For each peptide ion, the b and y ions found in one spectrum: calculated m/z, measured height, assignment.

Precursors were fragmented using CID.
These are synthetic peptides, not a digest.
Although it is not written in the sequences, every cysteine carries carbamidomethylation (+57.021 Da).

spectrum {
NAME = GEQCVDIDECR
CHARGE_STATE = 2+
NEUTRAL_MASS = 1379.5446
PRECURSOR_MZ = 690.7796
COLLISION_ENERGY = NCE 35
peak_mz|Abund (%)|Annotation
315.130|6.0|b3
335.150|14.0|y2
464.192|18.0|y3
475.161|10.0|b4
574.229|31.0|b5
579.219|67.0|y4
597.748|45.0|y9^2
802.340|33.0|b7
807.330|100.0|y6
906.399|28.0|y7
917.367|7.0|b8
1046.410|7.0|b9
1066.429|27.0|y8
1194.488|2.0|y9
1206.440|3.0|b10
}

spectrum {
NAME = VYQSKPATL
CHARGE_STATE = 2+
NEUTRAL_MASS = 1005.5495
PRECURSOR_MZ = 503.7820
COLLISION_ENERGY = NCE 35
peak_mz|Abund (%)|Annotation
233.150|3.5|y2
263.139|41.2|b2
372.716|37.6|y7^2
387.711|4.7|b7^2
391.198|35.3|b3
401.239|23.5|y4
438.235|80.0|b8^2
454.248|62.4|y8^2
478.230|17.7|b4
529.334|11.8|y5
606.325|17.7|b5
616.366|72.9|y6
744.425|100.0|y7
774.414|4.7|b7
875.462|8.2|b8
907.488|2.4|y8
}

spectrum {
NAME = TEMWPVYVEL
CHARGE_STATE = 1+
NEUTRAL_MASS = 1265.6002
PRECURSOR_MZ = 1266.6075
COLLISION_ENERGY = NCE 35
peak_mz|Abund (%)|Annotation
360.213|3.0|y3
523.276|2.0|y4
548.217|5.0|b4
645.270|5.0|b5
719.397|92.0|y6
744.339|20.0|b6
905.477|35.0|y7
907.402|35.0|b7
1006.470|100.0|b8
1036.517|14.0|y8
1135.513|60.0|b9
}

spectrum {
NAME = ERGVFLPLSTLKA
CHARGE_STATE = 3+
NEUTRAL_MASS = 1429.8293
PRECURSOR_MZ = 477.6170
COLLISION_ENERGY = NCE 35
peak_mz|Abund (%)|Annotation
166.121|1.0|y3^2
218.150|2.0|y2
331.234|4.0|y3
343.172|2.0|b3
351.700|51.0|b6^2
365.229|100.0|y7^2
400.227|33.0|b7^2
421.771|6.0|y8^2
432.282|10.0|y4
442.241|13.0|b4
456.769|29.0|b8^2
500.285|9.0|b9^2
519.314|19.0|y5
550.809|3.0|b10^2
573.350|1.0|y11^2
589.309|9.0|b5
607.351|7.0|b11^2
632.398|4.0|y6
651.401|7.0|y12^2
671.398|31.0|b12^2
702.393|51.0|b6
729.451|37.0|y7
}

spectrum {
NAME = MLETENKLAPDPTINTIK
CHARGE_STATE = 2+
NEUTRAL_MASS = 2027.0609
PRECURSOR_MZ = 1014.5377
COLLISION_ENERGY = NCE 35
peak_mz|Abund (%)|Annotation
361.245|6.7|y3
475.222|16.7|b4
499.779|6.7|y9^2
535.298|3.3|y10^2
564.292|3.3|b10^2
588.372|6.7|y5
604.265|10.0|b5
670.332|6.7|b12^2
689.419|10.0|y6
712.909|10.0|y13^2
718.308|6.7|b6
777.398|10.0|b14^2
786.472|100.0|y7
827.954|13.3|y15^2
834.419|13.3|b15^2
846.403|20.0|b7
884.943|16.7|b16^2
892.475|23.3|y16^2
901.499|13.3|y8
941.485|53.3|b17^2
959.487|56.7|b8
998.552|93.3|y9
1030.524|43.3|b9
1069.589|60.0|y10
1182.673|30.0|y11
1242.604|93.3|b11
1310.768|6.7|y12
1424.811|13.3|y13
1440.704|6.7|b13
1553.853|10.0|y14
1667.831|6.7|b15
}

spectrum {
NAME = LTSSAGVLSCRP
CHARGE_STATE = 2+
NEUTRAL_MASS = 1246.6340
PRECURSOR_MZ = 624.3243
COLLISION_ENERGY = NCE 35
peak_mz|Abund (%)|Annotation
215.139|16.7|b2
272.172|8.3|y2
432.202|33.3|y3
460.240|12.5|b5
473.742|4.2|y9^2
517.262|25.0|b6
519.234|100.0|y4
566.793|91.7|b11^2
567.782|37.5|y11^2
616.330|70.8|b7
632.318|79.2|y5
729.414|29.2|b8
731.387|16.7|y6
788.408|95.8|y7
816.446|4.2|b9
859.445|16.7|y8
946.477|12.5|y9
1033.510|16.7|y10
1132.578|25.0|b11
}

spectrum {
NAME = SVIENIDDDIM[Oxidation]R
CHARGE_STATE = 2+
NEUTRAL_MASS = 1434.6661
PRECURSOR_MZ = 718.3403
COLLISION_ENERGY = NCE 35
peak_mz|Abund (%)|Annotation
300.192|6.0|b3
322.154|6.0|y2
429.234|11.0|b4
435.238|6.0|y3
504.227|3.0|y8^2
543.277|8.0|b5
550.265|14.0|y4
568.748|9.0|y9^2
625.290|84.0|y10^2
656.361|28.0|b6
665.292|24.0|y5
674.824|11.0|y11^2
771.388|7.0|b7
780.319|100.0|y6
886.415|6.0|b8
893.403|25.0|y7
1001.442|5.0|b9
1007.446|50.0|y8
1114.526|4.0|b10
1136.489|32.0|y9
1249.573|10.0|y10
1261.562|4.0|b11
}

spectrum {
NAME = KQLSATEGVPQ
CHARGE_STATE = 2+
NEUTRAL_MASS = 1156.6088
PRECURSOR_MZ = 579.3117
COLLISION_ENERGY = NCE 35
peak_mz|Abund (%)|Annotation
244.129|56.0|y2
370.245|2.0|b3
400.219|1.0|y4
457.277|2.0|b4
506.277|11.0|b10^2
528.314|3.0|b5
529.262|3.0|y5
629.362|2.0|b6
630.309|3.0|y6
701.346|1.0|y7
758.404|4.0|b7
788.378|3.0|y8
815.426|2.0|b8
914.494|100.0|b9
1011.547|3.0|b10
}

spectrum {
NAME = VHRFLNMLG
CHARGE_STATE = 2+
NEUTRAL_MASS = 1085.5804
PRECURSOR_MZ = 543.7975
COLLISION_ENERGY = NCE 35
peak_mz|Abund (%)|Annotation
189.123|1.0|y2
237.135|2.0|b2
384.219|4.0|b6^2
393.236|5.0|b3
425.734|1.0|y7^2
434.207|2.0|y4
449.739|34.0|b7^2
494.263|6.0|y8^2
506.281|100.0|b8^2
653.388|7.0|b5
694.359|2.0|y6
767.431|4.0|b6
850.460|7.0|y7
898.472|7.0|b7
}

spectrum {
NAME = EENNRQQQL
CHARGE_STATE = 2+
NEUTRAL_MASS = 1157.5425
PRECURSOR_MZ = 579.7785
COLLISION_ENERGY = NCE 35
peak_mz|Abund (%)|Annotation
260.160|43.8|y2
336.693|6.2|y5^2
386.173|2.1|b6^2
388.219|12.5|y3
450.202|33.3|b7^2
450.736|6.2|y7^2
487.178|8.3|b4
514.231|100.0|b8^2
515.257|14.6|y8^2
516.278|12.5|y4
672.379|10.4|y5
771.338|6.2|b6
786.422|4.2|y6
899.397|29.2|b7
900.465|18.8|y7
}